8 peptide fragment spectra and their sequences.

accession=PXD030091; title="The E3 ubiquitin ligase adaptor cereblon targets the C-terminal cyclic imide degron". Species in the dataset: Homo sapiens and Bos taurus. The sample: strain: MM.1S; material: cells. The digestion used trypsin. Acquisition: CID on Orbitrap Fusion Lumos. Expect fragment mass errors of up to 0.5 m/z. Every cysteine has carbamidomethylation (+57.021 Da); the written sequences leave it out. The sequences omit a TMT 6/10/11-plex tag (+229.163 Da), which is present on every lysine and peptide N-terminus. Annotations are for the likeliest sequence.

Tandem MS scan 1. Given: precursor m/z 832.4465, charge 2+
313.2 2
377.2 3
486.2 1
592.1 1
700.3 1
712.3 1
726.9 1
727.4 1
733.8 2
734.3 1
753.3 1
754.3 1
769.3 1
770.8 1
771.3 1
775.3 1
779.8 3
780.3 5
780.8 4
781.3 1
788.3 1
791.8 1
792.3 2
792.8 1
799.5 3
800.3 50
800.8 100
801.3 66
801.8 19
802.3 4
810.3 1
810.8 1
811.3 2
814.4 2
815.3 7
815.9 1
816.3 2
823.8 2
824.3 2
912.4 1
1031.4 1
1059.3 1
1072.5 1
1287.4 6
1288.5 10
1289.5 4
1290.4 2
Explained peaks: 799.5 [y7], 1287.4 [y11], 377.2 [b1 +M[+15.9949]]
Potential peptides:
1. M[+15.9949]PMFIVNTNVPR, 90%
Modified residues: oxidation on M1 | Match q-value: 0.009 | From protein: Macrophage migration inhibitory factor (MIF, P14174) | Taxon: Homo sapiens | Measured neutral mass: 1662.878 Da

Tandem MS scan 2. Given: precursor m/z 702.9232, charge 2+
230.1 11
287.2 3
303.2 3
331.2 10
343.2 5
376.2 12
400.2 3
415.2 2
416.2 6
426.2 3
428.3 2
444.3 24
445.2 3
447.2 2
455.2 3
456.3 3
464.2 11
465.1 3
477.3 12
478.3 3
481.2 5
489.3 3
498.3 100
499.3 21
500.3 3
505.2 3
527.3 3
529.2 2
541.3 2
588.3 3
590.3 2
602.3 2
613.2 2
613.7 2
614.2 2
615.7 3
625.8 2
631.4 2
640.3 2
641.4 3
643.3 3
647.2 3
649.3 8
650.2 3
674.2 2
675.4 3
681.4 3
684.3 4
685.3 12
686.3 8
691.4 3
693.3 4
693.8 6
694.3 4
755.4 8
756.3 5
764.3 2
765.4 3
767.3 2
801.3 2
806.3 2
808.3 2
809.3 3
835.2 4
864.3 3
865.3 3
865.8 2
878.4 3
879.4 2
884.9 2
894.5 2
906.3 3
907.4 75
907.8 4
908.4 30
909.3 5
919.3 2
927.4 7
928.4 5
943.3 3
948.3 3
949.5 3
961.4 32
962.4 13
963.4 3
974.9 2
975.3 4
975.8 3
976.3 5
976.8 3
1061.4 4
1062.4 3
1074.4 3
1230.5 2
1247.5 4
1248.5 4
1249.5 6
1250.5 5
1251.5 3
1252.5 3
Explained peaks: 498.3 [y4], 767.3 [y7 +GPD], 961.4 [y9 +PP], 331.2 [b1 +T], 444.3 [b2 +L], 541.3 [b3 +P], 907.4 [b7], 426.2 [b2-H2O], 303.2 [a1], 416.2 [a2], 445.2 [b2 isotope], 499.3 [y4 isotope], 962.4 [y9 isotope]
Potential peptides:
1. TLPPGPDPLLR, 98%
Modified residues: only the fixed ones | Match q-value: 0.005 | From protein: Pro-interleukin-16 (IL16, Q14005) | Taxon: Homo sapiens | Measured neutral mass: 1403.832 Da

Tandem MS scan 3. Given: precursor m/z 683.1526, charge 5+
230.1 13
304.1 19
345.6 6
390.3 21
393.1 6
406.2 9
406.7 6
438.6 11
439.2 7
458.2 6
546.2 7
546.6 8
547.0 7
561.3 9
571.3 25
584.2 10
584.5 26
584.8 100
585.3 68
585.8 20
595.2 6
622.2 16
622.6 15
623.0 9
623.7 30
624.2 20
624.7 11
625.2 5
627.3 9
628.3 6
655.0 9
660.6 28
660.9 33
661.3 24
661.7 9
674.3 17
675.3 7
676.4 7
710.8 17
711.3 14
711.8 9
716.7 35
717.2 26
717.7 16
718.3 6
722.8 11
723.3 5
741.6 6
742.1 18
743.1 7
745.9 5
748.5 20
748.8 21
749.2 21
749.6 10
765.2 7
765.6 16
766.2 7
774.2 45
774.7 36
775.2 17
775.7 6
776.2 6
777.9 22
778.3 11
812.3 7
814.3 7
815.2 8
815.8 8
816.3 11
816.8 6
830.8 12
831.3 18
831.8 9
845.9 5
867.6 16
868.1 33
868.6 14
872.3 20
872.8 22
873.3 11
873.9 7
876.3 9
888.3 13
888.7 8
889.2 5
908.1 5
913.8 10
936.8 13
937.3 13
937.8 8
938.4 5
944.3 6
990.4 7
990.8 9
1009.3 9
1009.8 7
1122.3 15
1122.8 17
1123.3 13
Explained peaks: 304.1 [y2 +ER], 876.3 [y7], 623.7 [y11++], 774.2 [y13++ +DW], 831.3 [y14++ +I], 888.3 [y15++ +D], 1122.8 [y19++], 868.1 [y20+++ +K], 393.1 [b1 +Y], 561.3 [b3 +PA], 674.3 [b4 +L], 584.8 [b6++ +HK], 990.8 [b13++], 660.9 [b13+++], 571.3 [y4-H2O], 716.7 [y12++ or y18+++], 675.3 [b4 isotope]
Potential peptides:
1. YPALHKPENQDIDWGALEGETREER, 99%
Modified residues: only the fixed ones | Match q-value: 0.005 | Measured neutral mass: 3410.727 Da

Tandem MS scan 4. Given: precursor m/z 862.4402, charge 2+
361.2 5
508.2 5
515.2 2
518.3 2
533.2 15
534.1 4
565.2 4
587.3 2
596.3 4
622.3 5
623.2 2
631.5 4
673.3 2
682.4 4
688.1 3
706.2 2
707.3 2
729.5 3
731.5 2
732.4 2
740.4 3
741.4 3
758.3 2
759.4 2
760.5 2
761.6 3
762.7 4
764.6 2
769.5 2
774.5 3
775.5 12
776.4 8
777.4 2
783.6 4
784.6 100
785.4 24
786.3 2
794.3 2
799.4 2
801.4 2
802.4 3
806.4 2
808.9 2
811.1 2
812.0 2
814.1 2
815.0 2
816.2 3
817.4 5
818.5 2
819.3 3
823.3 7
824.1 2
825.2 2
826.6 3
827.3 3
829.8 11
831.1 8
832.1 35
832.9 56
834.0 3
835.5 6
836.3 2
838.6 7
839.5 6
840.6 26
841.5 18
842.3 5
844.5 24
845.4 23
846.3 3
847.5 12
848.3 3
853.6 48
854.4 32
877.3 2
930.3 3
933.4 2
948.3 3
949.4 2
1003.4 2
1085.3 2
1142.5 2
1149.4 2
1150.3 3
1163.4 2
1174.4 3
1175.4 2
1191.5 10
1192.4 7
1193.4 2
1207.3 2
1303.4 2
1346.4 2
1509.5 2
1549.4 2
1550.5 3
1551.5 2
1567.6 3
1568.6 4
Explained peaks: 533.2 [y5], 847.5 [y8 +ASR], 682.4 [y14++], 361.2 [b1 +M], 508.2 [b2 +F], 565.2 [b3 +G], 622.3 [b4 +G], 1191.5 [b10], 775.5 [b14++], 776.4 [b6 or y7], 853.6 [precursor-H2O++], 854.4 [precursor-NH3++], 534.1 [y5 isotope], 623.2 [b4 isotope], 1192.4 [b10 isotope]
Potential peptides:
1. MFGGPGTASRPSSSR, 99%
Modified residues: only the fixed ones | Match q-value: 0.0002 | From protein: Vimentin (VIM, P08670) | Taxon: Homo sapiens | Measured neutral mass: 1722.866 Da

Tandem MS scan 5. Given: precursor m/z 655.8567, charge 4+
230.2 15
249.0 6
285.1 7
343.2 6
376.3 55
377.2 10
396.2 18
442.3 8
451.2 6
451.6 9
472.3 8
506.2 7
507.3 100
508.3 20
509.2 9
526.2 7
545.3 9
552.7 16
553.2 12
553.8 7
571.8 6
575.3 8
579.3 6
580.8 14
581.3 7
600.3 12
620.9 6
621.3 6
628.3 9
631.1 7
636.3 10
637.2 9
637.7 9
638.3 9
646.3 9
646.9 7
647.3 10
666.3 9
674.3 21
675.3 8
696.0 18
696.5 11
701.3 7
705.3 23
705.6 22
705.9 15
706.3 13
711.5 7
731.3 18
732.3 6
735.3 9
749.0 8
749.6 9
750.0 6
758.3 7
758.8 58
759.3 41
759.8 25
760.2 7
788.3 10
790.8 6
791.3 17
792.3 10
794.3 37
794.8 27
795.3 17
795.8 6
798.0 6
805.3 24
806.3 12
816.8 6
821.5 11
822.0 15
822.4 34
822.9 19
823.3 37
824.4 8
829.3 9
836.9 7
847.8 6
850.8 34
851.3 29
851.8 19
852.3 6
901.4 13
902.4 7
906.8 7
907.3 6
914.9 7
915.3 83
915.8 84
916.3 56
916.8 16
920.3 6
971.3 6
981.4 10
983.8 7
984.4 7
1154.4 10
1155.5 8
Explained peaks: 376.3 [y1 +K], 507.3 [y2 +M], 791.3 [y4 +HF], 396.2 [y4++], 920.3 [y5 +E], 343.2 [b1 +L], 472.3 [b2 +E], 600.3 [b3 +Q], 731.3 [b4 +M], 701.3 [b8++], 758.8 [b9++ +D], 794.3 [b10++ +A], 850.8 [b11++ +I], 915.8 [b12++ +E], 705.6 [b14+++ +HF], 636.3 [y3-H2O], 377.2 [y1 isotope], 508.3 [y2 isotope], 732.3 [b4 isotope], 792.3 [y4 isotope]
Potential peptides:
1. LEQMPSKEDAIEHFMK, 99%
Modified residues: only the fixed ones | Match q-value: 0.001 | Measured neutral mass: 2619.398 Da

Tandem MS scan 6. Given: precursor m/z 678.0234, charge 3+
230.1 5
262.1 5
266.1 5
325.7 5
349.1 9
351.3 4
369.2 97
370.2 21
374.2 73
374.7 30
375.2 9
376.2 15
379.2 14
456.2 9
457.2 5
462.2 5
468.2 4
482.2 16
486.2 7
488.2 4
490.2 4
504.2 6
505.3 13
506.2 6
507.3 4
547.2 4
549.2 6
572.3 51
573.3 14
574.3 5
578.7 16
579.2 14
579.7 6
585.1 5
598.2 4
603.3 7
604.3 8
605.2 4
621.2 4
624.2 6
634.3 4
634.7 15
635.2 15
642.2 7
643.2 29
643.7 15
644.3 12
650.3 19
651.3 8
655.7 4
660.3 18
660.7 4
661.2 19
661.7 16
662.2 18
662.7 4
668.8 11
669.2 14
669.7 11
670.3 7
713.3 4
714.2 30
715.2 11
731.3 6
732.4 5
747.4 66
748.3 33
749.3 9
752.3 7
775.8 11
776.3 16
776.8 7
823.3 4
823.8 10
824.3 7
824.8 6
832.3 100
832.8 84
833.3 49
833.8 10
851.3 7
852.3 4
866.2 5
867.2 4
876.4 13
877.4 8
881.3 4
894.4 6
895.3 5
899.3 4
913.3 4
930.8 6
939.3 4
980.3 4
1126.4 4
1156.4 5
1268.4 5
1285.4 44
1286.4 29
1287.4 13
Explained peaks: 369.2 [y3 +PPR], 482.2 [y4 +L], 650.3 [y6 +PA], 325.7 [y6++], 747.4 [y7 +P], 374.2 [y7++], 876.4 [y8 +E], 572.3 [b3 +QTL], 669.2 [b4 +P], 578.7 [b8++], 1285.4 [b9 +E], 643.2 [b9++], 776.3 [b12++ +PPA], 832.3 [b13++ +L], 370.2 [y3 isotope], 573.3 [b3 isotope], 748.3 [y7 isotope], 877.4 [y8 isotope], 1286.4 [b9 isotope]
Potential peptides:
1. QTLPEDNEEPPALPPR, 99%
Modified residues: only the fixed ones | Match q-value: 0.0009 | From protein: Hematopoietic lineage cell-specific protein (HCLS1, P14317) | Taxon: Homo sapiens | Measured neutral mass: 2031.048 Da

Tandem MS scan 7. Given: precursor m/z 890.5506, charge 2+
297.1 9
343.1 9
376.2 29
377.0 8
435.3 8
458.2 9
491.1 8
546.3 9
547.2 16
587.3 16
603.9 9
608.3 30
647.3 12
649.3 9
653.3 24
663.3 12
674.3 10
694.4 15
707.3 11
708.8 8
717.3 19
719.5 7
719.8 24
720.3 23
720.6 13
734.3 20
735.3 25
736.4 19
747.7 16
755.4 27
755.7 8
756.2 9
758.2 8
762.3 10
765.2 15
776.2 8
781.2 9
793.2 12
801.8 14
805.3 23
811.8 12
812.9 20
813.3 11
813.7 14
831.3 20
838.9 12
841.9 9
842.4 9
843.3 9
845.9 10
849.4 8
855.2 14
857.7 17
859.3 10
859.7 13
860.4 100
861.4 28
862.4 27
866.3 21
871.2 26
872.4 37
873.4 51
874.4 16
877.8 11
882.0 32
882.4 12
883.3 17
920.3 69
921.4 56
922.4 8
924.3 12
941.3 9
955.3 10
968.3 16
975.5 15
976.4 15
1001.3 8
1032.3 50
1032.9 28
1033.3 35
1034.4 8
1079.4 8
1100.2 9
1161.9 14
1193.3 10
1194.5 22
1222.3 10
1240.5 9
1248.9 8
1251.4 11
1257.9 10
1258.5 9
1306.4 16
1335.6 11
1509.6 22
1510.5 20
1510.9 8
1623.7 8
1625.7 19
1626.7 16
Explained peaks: 376.2 [y1 +K], 860.4 [y6], 975.5 [y7 +D], 587.3 [b1 +K], 734.3 [b2 +F], 805.3 [b3 +A], 920.3 [b4 +D], 458.2 [y2-NH3], 842.4 [y6-H2O], 717.3 [b2-NH3], 377.0 [y1 isotope], 861.4 [y6 isotope]
Potential peptides:
1. KFADIGNTVK, 98%
Modified residues: only the fixed ones | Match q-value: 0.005 | Measured neutral mass: 1779.087 Da

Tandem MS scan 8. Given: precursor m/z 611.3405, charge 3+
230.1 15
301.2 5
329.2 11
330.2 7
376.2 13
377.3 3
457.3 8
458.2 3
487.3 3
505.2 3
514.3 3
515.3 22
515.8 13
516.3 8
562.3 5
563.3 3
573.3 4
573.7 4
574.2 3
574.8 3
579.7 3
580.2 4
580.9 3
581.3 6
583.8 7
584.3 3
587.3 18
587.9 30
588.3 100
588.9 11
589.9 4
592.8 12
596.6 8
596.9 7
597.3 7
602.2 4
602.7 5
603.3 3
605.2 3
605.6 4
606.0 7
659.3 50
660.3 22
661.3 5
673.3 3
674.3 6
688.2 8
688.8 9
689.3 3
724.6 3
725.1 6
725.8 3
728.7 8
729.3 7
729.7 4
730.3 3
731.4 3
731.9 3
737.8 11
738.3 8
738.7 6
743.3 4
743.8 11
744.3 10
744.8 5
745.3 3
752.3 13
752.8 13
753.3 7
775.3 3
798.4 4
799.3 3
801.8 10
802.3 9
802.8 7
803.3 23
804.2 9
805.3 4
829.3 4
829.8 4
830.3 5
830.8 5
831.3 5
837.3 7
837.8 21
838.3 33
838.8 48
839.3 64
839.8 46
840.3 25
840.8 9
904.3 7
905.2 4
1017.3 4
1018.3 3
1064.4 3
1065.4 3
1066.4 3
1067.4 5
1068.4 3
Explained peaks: 376.2 [y1 +K], 505.2 [y2 +E], 562.3 [y3 +G], 659.3 [y4 +P], 515.3 [y7++ +TLR], 688.8 [y10++ +GCE], 752.3 [y11++ +Q], 329.2 [b1 +V], 457.3 [b2 +Q], 514.3 [b3 +G], 674.3 [b4 +C], 803.3 [b5 +E], 904.3 [b6 +T], 587.3 [b8++ +LR], 377.3 [y1 isotope], 458.2 [b2 isotope], 660.3 [y4 isotope], 804.2 [b5 isotope], 905.2 [b6 isotope]
Potential peptides:
1. VQGCETLRPGEK, 99%
Modified residues: only the fixed ones | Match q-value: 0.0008 | From protein: Semaphorin-4A (SEMA4A, Q9H3S1) | Taxon: Homo sapiens | Measured neutral mass: 1831.000 Da